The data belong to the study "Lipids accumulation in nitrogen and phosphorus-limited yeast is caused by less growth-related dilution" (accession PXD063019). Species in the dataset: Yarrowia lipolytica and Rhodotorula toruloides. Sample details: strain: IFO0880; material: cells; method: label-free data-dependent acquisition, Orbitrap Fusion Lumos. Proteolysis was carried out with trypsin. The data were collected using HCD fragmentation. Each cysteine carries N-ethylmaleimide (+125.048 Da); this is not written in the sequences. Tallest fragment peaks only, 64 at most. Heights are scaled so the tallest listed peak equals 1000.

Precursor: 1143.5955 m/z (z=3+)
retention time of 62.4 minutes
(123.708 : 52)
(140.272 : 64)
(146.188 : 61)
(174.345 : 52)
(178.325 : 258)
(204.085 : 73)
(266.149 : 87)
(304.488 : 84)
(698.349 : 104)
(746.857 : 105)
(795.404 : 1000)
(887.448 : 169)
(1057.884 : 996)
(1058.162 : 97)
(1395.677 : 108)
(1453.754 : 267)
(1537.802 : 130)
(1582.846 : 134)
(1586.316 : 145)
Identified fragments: 1395.68: y14, 698.35: y14 2+, 795.40: y16 2+, 887.45: y18 2+, 1453.75: y30 2+, 1537.80: y32 2+, 1586.32: y33 2+, 1057.88: y33 3+, 266.15: int. PPA
Putative IDs:
1. ASVPPAPVSPPIVTSPASPSPPPPSASTSTGLGHQR (60%)
Neutral mass: 3427.765 Da